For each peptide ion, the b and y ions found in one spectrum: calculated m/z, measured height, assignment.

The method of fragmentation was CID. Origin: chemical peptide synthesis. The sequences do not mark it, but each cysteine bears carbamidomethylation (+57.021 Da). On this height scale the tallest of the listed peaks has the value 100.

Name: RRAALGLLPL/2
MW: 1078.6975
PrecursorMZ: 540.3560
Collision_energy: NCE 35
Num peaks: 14
229.155 14 y2
313.210 4 b2
342.239 9 y3
369.740 11 b7²⁺
426.282 22 b8²⁺
455.323 19 y4
462.305 3 y9²⁺
474.809 97 b9²⁺
512.344 100 y5
625.428 2 y6
696.465 1 y7
738.473 7 b7
851.557 9 b8
948.610 2 b9

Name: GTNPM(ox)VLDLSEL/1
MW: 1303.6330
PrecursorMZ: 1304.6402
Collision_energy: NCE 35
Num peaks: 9
616.276 13 b6
729.360 24 b7
788.440 1 y7
844.387 19 b8
957.471 100 b9
1032.528 54 y9
1044.503 49 b10
1146.571 13 y10
1173.546 69 b11

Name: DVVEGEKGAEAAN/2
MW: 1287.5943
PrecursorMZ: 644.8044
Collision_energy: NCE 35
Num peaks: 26
204.098 3 y2
215.103 2 b2
275.135 6 y3
314.171 5 b3
404.178 7 y4
443.214 5 b4
488.223 4 y10²⁺
500.235 3 b5
507.741 3 b10²⁺
532.236 17 y6
537.757 23 y11²⁺
543.259 32 b11²⁺
578.778 100 b12²⁺
587.291 11 y12²⁺
629.278 15 b6
660.331 6 y7
757.373 10 b7
789.374 4 y8
814.394 4 b8
846.395 11 y9
885.431 21 b9
975.438 13 y10
1014.474 27 b10
1074.506 2 y11
1085.511 20 b11
1156.548 27 b12

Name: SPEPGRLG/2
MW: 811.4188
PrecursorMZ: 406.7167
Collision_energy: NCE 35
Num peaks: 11
185.092 19 b2
189.123 15 y2
250.153 2 y5²⁺
312.659 2 b6²⁺
314.135 46 b3
363.201 20 y7²⁺
369.201 5 b7²⁺
402.246 2 y4
499.299 100 y5
624.310 14 b6
628.341 20 y6

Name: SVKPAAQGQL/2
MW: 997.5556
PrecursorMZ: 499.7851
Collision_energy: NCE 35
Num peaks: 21
187.108 11 b2
242.150 3 b5²⁺
260.160 3 y2
315.203 18 b3
317.182 10 y3
341.698 5 b7²⁺
370.208 5 b8²⁺
406.735 10 y8²⁺
412.255 2 b4
434.238 44 b9²⁺
445.241 13 y4
456.269 4 y9²⁺
483.293 21 b5
516.278 6 y5
554.330 16 b6
587.315 2 y6
682.388 29 b7
684.367 100 y7
739.410 12 b8
812.462 30 y8
867.468 6 b9

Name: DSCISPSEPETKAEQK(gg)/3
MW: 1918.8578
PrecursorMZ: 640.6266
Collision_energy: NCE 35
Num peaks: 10
261.156 2 y1
363.097 8 b3
476.181 5 b4
522.770 7 y8²⁺
563.213 4 b5
679.333 21 y11²⁺
722.849 100 y12²⁺
779.391 16 y13²⁺
859.407 11 y14²⁺
1044.532 2 y8

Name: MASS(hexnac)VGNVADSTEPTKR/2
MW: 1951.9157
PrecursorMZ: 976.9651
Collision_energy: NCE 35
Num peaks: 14
501.314 6 y4
630.357 1 y5
731.405 3 y6
818.437 15 y7
875.926 100 y15²⁺
933.464 4 y8
949.430 3 b8
1004.501 3 y9
1103.569 2 y10
1135.494 1 b10
1217.612 1 y11
1274.634 5 y12
1373.702 1 y13
1750.845 5 y15

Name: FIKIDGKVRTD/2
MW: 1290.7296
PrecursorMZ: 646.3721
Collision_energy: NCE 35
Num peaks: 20
261.160 3 b2
389.255 6 b3
391.194 8 y3
395.706 2 y7²⁺
452.248 3 y8²⁺
490.262 10 y4
502.339 23 b4
516.296 100 y9²⁺
529.329 14 b9²⁺
572.838 11 y10²⁺
579.853 15 b10²⁺
617.366 25 b5
618.357 19 y5
674.387 2 b6
675.378 43 y6
790.405 62 y7
802.482 6 b7
901.551 5 b8
903.489 56 y8
1031.584 18 y9

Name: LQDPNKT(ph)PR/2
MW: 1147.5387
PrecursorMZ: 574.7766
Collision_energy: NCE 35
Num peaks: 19
175.119 6 y1
242.150 11 b2
272.172 100 y2
348.165 2 y5²⁺
348.687 3 b6²⁺
357.177 23 b3
396.692 8 y6²⁺
453.186 8 y3
454.230 19 b4
487.721 1 b8²⁺
518.235 4 y8²⁺
568.273 6 b5
581.281 2 y4
695.324 5 y5
696.367 25 b6
792.376 34 y6
877.382 19 b7
907.403 9 y7
974.434 1 b8

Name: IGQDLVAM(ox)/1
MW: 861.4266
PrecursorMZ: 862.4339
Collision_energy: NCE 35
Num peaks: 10
299.171 9 b3
336.159 5 y3
414.198 22 b4
449.243 10 y4
527.282 27 b5
564.270 9 y5
626.351 100 b6
692.328 5 y6
697.388 81 b7
749.350 5 y7

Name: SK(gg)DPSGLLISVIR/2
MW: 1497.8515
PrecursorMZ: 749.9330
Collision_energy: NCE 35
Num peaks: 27
288.203 4 y2
330.177 17 b2
387.271 4 y3
445.204 38 b3
474.303 30 y4
527.835 3 y10²⁺
542.257 2 b4
556.801 2 b10²⁺
585.348 3 y11²⁺
587.388 15 y5
606.335 2 b11²⁺
629.289 7 b5
662.877 2 b12²⁺
686.310 7 b6
700.472 21 y6
706.417 8 y12²⁺
799.394 12 b7
813.556 4 y7
870.577 11 y8
912.479 9 b8
957.609 5 y9
1025.563 21 b9
1054.662 100 y10
1112.595 3 b10
1169.689 50 y11
1211.663 4 b11
1324.747 5 b12

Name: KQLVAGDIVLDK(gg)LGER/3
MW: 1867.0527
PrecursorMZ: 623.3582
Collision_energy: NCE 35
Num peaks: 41
175.119 1 y1
235.160 1 b4²⁺
257.161 1 b2
304.162 18 y2
356.703 8 b7²⁺
358.706 22 y5²⁺
361.183 86 y3
370.245 4 b3
413.245 10 b8²⁺
416.220 23 y6²⁺
462.779 10 b9²⁺
469.313 18 b4
472.762 66 y7²⁺
474.267 78 y4
519.321 3 b10²⁺
522.296 29 y8²⁺
540.350 9 b5
576.835 5 b11²⁺
578.838 24 y9²⁺
597.372 3 b6
664.862 4 y11²⁺
697.904 15 b12²⁺
700.381 15 y12²⁺
712.399 43 b7
716.405 33 y5
749.915 16 y13²⁺
754.446 40 b13²⁺
782.956 19 b14²⁺
806.457 34 y14²⁺
825.483 87 b8
831.432 100 y6
847.478 27 b15²⁺
870.486 78 y15²⁺
924.551 82 b9
944.516 81 y7
1037.635 24 b10
1043.584 14 y8
1152.662 14 b11
1156.668 1 y9
1328.717 2 y11
1399.754 2 y12

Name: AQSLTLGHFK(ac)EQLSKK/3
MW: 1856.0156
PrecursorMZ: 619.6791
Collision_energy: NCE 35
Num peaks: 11
200.103 4 b2
287.135 1 b3
525.303 2 y8²⁺
563.306 1 b10²⁺
603.382 1 y5
678.885 4 y11²⁺
729.409 5 y12²⁺
732.425 6 y6
785.951 21 y13²⁺
829.467 100 y14²⁺
855.962 2 b15²⁺